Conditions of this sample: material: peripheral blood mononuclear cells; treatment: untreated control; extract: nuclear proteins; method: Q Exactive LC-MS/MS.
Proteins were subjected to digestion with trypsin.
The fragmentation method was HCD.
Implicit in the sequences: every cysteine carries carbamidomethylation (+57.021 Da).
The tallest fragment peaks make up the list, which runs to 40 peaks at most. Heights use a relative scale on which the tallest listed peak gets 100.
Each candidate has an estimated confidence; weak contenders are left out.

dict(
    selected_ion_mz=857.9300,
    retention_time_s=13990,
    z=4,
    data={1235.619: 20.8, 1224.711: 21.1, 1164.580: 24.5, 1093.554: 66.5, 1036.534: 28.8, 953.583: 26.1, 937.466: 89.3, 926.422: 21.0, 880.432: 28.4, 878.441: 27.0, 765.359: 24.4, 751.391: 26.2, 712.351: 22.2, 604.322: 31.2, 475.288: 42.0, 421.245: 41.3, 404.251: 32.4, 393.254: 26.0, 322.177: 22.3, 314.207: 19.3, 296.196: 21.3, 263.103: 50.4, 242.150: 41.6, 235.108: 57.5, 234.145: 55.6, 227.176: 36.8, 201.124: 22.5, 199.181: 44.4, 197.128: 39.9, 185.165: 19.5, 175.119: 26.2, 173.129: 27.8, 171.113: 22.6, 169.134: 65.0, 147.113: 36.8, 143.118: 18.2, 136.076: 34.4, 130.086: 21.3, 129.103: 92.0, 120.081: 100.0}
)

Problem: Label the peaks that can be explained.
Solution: y1 +K = 147.113; y2 +S = 234.145; y4 +GI = 404.251; y5 +A = 475.288; y6 +E = 604.322; y7 +F = 751.391; y8 +E = 880.432; y9 +G = 937.466; y10 +V = 1036.534; y11 +G = 1093.554; y12 +A = 1164.580; y13 +A = 1235.619; b2 +DF = 263.103; b6 = 765.359; b7 +I = 878.441; b13++ = 712.351; y1-H2O = 129.103; y1-NH3 = 130.086; b17-NH3++ = 926.422; a2 = 235.108; internal-AV-CO = 143.118; internal-AV = 171.113; internal-IS-CO = 173.129; internal-LI-CO = 199.181; internal-IS = 201.124; internal-LI = 227.176; internal-VAA = 242.150; imm. F = 120.081

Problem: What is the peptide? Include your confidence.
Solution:
- DFIKNM(ox)ITGTSQADCAVLIVAAGVGEFEAGISK - almost certain

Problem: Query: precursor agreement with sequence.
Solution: The mass error is -2.8 ppm, as the calculated m/z is 857.9324.

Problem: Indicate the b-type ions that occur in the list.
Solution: b2, b6, b7 and b13.

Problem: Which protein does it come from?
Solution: Elongation factor 1-alpha 1 (EEF1A1, P68104), residues 97 to 129; the same sequence is also encoded elsewhere (other genes: 2).